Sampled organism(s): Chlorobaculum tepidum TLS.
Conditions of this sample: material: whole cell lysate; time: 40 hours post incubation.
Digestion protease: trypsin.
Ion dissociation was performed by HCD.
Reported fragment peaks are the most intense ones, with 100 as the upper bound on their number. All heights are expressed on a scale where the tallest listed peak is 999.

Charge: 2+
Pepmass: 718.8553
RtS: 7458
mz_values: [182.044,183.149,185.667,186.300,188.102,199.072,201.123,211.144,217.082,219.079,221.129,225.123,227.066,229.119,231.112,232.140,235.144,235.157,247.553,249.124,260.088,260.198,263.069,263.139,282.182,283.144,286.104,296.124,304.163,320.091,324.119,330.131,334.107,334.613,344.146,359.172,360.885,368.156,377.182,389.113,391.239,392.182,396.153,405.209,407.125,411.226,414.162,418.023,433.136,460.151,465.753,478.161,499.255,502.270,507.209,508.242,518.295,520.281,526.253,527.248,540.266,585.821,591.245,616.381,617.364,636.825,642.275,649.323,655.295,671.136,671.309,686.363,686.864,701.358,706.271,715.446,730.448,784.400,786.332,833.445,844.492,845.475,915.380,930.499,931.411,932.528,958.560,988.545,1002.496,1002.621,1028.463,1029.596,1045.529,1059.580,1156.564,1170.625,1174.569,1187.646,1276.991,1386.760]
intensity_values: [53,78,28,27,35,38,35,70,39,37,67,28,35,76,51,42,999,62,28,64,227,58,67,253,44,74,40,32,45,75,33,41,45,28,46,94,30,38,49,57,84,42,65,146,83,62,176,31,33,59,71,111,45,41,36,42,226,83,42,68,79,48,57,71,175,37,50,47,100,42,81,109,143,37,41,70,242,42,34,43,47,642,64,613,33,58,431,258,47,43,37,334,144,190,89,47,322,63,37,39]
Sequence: YVEDPLAEEMLK
Probability: 95%
Monoisotopic mass: 1435.6905 Da
Precursor mass error: +3.9 ppm
Share of listed intensity explained: 33%
Bonds covered: 8 of 11
Protein's organism: Chlorobaculum tepidum
Measured neutral mass: 1435.696 Da
What each peak is: y2 +LK at 260.198 | y3 +M at 391.239 | y4 +E at 520.281 | y5 +E at 649.323 | y7 +LA at 833.445 | y8 +P at 930.499 | y8++ at 465.753 | y9 +D at 1045.529 | y10 +E at 1174.569 | b2 +YV at 263.139 | b3 +E at 392.182 | b4 +D at 507.209 | y4-H2O at 502.270 | y10-H2O at 1156.564 | b9-H2O at 1028.463 | a2 at 235.144 | int. PLA at 282.182 | int. AEE at 330.131 | int. VED at 344.146 | int. PLAE at 411.226 | int. PLAEE at 540.266 | int. PLAEEM at 671.309
Probably mixed in: SGDM[Oxidation]ALDLVLTER/2 at m/z 718.35, with b3 at 260.088 | y2 at 304.163 | y3 at 405.209 | b4 at 407.125 | b5 at 478.161 | y4 at 518.295 | b6 at 591.245 | y5 at 617.364 | b7 at 706.271 | y6 at 730.448 | y7 at 845.475 | y8 at 958.560 | y9 at 1029.596